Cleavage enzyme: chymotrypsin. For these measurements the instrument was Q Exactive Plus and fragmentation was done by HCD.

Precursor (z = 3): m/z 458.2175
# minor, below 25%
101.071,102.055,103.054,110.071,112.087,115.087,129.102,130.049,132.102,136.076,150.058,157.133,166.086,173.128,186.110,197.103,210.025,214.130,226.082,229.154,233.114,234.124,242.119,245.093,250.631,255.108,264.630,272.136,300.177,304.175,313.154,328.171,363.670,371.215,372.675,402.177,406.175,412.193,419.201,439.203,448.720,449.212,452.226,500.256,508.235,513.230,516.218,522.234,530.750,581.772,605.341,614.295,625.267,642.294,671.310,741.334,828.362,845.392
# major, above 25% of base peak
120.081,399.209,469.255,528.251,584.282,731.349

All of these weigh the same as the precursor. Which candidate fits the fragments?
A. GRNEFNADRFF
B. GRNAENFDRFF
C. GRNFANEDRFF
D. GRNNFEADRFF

Best fit: B
b and y ions that find a matching peak: 7 for A, 13 for B, 7 for C and 7 for D.

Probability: 0.99
Annotation: 166.086 y(1); 313.154 y(2); 469.255 y(3); 584.282 y(4); 731.349 y(5); 845.392 y(6); 214.130 b(2); 328.171 b(3); 399.209 b(4); 528.251 b(5); 264.630 b(5)(2+); 642.294 b(6); 530.750 b(9)(2+); 452.226 y(3)-NH3; 828.362 y(6)-NH3; 197.103 b(2)-NH3; 625.267 b(6)-NH3; 522.234 b(9)-NH3(2+); 300.177 a(3); 371.215 a(4); 500.256 a(5); 614.295 a(6); 272.136 internal DR; 304.175 internal RF; 419.201 internal FDR; 102.055 imm E; 112.087 imm R-NH3; 120.081 imm F